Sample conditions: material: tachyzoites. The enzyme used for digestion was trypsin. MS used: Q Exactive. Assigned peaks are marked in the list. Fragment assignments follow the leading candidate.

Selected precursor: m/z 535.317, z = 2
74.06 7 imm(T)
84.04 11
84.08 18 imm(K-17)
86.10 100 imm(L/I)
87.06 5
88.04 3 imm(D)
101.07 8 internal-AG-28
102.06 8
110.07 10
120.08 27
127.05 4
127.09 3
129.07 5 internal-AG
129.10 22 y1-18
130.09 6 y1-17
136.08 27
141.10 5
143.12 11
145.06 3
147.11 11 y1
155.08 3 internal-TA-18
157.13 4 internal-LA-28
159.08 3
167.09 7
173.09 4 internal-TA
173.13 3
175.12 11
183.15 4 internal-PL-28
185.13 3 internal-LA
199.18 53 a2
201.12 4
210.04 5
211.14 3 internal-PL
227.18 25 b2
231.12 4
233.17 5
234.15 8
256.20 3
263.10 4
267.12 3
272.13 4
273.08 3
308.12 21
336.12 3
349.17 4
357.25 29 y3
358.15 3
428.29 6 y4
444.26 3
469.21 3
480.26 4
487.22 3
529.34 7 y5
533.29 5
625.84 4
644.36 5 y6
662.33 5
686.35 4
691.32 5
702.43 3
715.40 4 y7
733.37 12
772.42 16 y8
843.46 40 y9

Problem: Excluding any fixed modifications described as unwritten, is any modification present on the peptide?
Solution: No reportable modification.

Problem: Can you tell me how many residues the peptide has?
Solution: Number of residues: 11.

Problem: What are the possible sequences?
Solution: LLAGADTAPLK
Match probability: 99%